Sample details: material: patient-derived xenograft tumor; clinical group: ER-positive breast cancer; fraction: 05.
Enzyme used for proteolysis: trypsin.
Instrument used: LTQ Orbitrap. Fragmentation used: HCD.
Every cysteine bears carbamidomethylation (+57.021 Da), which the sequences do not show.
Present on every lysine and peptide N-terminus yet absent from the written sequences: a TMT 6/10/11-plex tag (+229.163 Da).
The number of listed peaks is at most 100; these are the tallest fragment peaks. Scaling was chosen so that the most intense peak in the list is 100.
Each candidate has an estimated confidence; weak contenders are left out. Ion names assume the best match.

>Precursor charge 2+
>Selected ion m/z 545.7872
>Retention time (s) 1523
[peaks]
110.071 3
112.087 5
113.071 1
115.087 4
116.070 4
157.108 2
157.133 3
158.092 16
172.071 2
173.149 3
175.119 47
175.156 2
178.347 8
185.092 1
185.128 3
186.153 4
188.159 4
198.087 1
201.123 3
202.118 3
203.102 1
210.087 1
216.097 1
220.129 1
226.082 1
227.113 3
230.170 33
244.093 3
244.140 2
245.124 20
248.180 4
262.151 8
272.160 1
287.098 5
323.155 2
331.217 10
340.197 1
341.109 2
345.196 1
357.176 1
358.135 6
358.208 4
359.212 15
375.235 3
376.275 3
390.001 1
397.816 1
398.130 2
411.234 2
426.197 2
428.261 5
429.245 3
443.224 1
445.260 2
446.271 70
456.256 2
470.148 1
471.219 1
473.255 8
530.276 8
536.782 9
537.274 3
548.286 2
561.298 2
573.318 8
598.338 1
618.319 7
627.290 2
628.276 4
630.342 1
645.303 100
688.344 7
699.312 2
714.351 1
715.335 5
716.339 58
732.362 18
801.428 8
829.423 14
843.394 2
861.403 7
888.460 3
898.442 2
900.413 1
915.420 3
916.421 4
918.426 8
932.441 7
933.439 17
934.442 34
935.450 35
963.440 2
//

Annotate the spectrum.
y1 +R = 175.119, y2 +S = 262.151, y3 +L = 375.235, y4 +A = 446.271, y5 +D = 561.298, y6 +G = 618.319, y7 +N = 732.362, b1 +E = 359.212, b2 +N = 473.255, b3 +G = 530.276, b4 +D = 645.303, b5 +A = 716.339, b6 +L = 829.423, y1-H2O = 157.108, y1-NH3 = 158.092, y2-H2O = 244.140, y2-NH3 = 245.124, y3-NH3 = 358.208, y4-H2O = 428.261, y4-NH3 = 429.245, y7-H2O = 714.351, y7-NH3 = 715.335, b4-H2O = 627.290, b4-NH3 = 628.276, b5-NH3 = 699.312, b7-H2O = 898.442, a1 = 331.217, a2 = 445.260, a5 = 688.344, a6 = 801.428, precursor-H2O^2+ = 536.782, precursor-NH3^2+ = 537.274, int. AL-CO = 157.133, int. NG = 172.071, int. AL = 185.128, int. LS = 201.123, int. GDA = 244.093, int. ALS = 272.160, int. NGD = 287.098, int. GDAL = 357.176, int. NGDA = 358.135, imm R-NH3 = 112.087, tag ion = 230.170

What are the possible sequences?
ENGDALSR [near certain, 99%]

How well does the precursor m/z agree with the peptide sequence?
Calculation gives m/z 545.7881, hence an error of -1.7 ppm.

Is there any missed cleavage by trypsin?
There are none.

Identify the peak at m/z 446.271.
The peak at m/z 446.271 is y4: the last 4 residues (ALSR), charge 1+.